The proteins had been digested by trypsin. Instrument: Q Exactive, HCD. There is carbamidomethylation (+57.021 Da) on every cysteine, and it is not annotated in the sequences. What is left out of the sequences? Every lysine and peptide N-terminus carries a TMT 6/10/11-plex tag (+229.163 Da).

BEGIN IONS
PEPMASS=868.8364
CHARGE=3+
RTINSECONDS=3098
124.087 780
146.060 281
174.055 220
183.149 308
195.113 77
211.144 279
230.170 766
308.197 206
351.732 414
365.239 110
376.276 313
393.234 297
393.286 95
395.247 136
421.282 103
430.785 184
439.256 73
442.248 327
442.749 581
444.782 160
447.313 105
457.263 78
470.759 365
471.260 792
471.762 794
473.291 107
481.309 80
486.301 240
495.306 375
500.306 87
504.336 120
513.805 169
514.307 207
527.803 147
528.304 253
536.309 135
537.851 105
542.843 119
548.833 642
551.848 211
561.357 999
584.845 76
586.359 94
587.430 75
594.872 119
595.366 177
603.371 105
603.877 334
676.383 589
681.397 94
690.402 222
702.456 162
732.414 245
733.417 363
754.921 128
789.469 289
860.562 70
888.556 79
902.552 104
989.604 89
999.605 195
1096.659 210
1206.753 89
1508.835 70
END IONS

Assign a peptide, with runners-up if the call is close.
1) KDSVTLSW[Trp->Kynurenin]EPPLIDGGAK	probable

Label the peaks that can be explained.
376.276 = y1 +K, 447.313 = y2 +A, 504.336 = y3 +G, 561.357 = y4 +G, 676.383 = y5 +D, 789.469 = y6 +I, 902.552 = y7 +L, 999.605 = y8 +P, 500.306 = y8²⁺, 1096.659 = y9 +P, 548.833 = y9²⁺, 587.430 = b1 +K, 702.456 = b2 +D, 351.732 = b2²⁺, 395.247 = b3²⁺ +S, 888.556 = b4 +V, 444.782 = b4²⁺, 989.604 = b5 +T, 495.306 = b5²⁺, 551.848 = b6²⁺ +L, 595.366 = b7²⁺ +S, 690.402 = b8²⁺ +W[Trp->Kynurenin], 1508.835 = b9 +E, 754.921 = b9²⁺, 486.301 = b5-H2O²⁺, 542.843 = b6-H2O²⁺, 586.359 = b7-H2O²⁺, 681.397 = b8-H2O²⁺, 860.562 = a4, 183.149 = internal PL-CO, 195.113 = internal PP, 211.144 = internal PL, 308.197 = internal PPL, 421.282 = internal PPLI, 439.256 = internal PLID, 536.309 = internal PPLID, 230.170 = whole tag

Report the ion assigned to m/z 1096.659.
The ion y9 gives the peak at m/z 1096.659; it corresponds to the last 9 residues (PPLIDGGAK), charge 1+.

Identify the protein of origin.
Titin (Ttn, A2ASS6), residues 27001 to 27018.